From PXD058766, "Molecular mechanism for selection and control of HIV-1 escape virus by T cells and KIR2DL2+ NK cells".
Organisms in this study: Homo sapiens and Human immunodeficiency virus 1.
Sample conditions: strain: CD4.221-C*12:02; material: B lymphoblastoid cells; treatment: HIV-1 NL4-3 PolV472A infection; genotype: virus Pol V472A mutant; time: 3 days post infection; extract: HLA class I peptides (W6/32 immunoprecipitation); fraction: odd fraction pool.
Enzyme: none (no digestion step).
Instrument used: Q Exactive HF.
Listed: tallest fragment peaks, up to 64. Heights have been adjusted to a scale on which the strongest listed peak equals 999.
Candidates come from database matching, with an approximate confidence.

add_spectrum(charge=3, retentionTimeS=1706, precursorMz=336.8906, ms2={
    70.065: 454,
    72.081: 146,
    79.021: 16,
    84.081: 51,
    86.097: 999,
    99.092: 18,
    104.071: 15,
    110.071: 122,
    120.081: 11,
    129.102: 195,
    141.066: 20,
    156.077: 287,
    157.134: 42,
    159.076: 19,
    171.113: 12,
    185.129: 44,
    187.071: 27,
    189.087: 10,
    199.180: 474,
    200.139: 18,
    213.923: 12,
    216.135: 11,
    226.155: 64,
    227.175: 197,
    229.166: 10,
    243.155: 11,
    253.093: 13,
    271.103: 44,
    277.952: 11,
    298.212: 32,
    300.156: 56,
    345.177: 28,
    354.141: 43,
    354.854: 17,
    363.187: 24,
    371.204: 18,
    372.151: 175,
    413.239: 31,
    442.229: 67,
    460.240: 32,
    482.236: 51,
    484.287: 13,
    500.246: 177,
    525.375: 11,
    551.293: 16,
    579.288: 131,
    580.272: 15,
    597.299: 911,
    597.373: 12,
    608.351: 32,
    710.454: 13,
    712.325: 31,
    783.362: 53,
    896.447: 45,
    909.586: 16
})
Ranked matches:
  VAKIIISKH, probability 0.99
Theoretical neutral mass: 1007.6492 Da | Matched intensity: 31% | Bonds covered: 7 of 8 | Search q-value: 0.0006 | Organism: Homo sapiens | Residues whose order the peaks leave open: S7-K8
Fragment matches: imm V 72.081 | imm K-NH3 84.081 | imm L/I 86.097 | imm H 110.071 | y1 156.077 | b2 171.113 | y3 371.204 | y4 484.287 | b5 525.375 | y5 597.373 | y6 710.454 | y8 909.586
Probably mixed in: IIADPKTDH/3 at m/z 337.18, with b2 227.175 | y2 271.103 | b3 298.212 | y3 372.151 | b4 413.239 | y4 500.246 | y5 597.299 | y6 712.325 | y7 783.362 | y8 896.447